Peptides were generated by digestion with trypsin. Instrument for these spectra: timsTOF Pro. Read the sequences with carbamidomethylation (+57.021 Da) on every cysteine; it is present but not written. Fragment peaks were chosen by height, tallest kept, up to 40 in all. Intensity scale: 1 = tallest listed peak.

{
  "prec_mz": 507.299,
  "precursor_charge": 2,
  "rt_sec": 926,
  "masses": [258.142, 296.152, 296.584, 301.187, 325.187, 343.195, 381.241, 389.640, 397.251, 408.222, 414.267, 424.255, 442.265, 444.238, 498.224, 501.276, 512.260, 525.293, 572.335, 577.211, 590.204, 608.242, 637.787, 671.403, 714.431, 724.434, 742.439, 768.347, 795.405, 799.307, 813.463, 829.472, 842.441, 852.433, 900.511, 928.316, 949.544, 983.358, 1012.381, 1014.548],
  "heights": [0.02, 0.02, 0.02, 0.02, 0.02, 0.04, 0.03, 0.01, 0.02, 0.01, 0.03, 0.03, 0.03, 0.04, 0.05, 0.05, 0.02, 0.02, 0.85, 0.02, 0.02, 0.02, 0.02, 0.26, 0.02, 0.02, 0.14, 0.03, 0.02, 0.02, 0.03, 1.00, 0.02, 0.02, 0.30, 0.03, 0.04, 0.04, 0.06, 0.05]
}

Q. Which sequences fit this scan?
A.
* LASAVPAGSIK (prob. 0.99)

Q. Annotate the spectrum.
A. [(258.142, "int(SAV)"), (325.187, "b4-H2O"), (343.195, "b4"), (414.267, "a5"), (424.255, "b5-H2O"), (442.265, "b5"), (572.335, "y6"), (671.403, "y7"), (724.434, "y8-H2O"), (742.439, "y8"), (829.472, "y9"), (900.511, "y10")]

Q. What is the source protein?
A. Uncharacterized protein (PDIGIT_LOCUS14057, A0A9W4UTV7), residues 302 to 312.

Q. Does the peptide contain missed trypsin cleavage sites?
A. No missed sites.

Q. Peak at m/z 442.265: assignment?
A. At m/z 442.265 the ion is b5, which denotes the first 5 residues (LASAV), charge 1+.